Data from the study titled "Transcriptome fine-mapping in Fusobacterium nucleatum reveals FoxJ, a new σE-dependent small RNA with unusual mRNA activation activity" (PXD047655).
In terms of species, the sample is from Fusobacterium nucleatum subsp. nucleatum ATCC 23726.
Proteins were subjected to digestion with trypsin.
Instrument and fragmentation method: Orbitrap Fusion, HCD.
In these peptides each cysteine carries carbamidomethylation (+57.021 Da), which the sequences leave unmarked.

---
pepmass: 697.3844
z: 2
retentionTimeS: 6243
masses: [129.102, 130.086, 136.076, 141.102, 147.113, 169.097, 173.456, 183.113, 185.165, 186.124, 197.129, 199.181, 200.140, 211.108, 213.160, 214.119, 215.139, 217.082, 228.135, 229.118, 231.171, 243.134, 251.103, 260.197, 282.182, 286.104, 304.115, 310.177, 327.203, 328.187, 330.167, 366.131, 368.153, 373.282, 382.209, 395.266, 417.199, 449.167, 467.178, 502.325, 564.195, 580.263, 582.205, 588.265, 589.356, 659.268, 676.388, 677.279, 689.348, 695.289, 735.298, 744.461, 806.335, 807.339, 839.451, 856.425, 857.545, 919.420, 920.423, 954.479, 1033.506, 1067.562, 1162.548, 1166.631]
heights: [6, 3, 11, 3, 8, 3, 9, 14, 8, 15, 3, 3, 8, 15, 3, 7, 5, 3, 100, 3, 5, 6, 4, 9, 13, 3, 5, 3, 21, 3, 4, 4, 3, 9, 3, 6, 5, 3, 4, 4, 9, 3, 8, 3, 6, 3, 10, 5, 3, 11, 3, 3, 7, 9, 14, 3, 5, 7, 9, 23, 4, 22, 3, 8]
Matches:
  INVLDYSSEILK	99%
PTMs: none
Chemical formula: C63H104N14O21
Monoisotopic mass: 1392.7500 Da
Precursor error: +3.0 ppm
Intensity explained: 66%
Backbone bonds with an ion: 10 of 11
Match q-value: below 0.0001
Protein match: Flavin reductase like domain-containing protein (HMPREF0397_0012, D5R9X7)
Protein positions: 6-17
Taxon: Fusobacterium nucleatum
Measured neutral mass: 1392.754 Da
Order taken from the database: I1-N2
Marked peaks: 147.11 (y(1)), 260.20 (y(2)), 373.28 (y(3)), 502.33 (y(4)), 589.36 (y(5)), 676.39 (y(6)), 839.45 (y(7)), 954.48 (y(8)), 1067.56 (y(9)), 1166.63 (y(10)), 228.14 (b(2)), 327.20 (b(3)), 129.10 (y(1)-H2O), 130.09 (y(1)-NH3), 211.11 (b(2)-NH3), 310.18 (b(3)-NH3), 200.14 (a(2)), 185.17 (internal-VL-CO), 213.16 (internal-VL), 214.12 (internal-NV), 215.14 (internal-EI-CO), 217.08 (internal-SE), 229.12 (internal-LD), 243.13 (internal-EI), 251.10 (internal-YS), 286.10 (internal-SSE-H2O), 304.12 (internal-SSE), 328.19 (internal-VLD), 330.17 (internal-SEI), 366.13 (internal-DYS), 417.20 (internal-SSEI), 467.18 (internal-YSSE), 136.08 (immonium Y)
Another precursor seems to contribute: KGDSAEM[Oxidation]AIIELV, charge 2, m/z 696.36; its peaks: 186.12 (b(2)), 231.17 (y(2)), 588.27 (b(6)), 735.30 (b(7)), 806.34 (b(8)), 919.42 (b(9))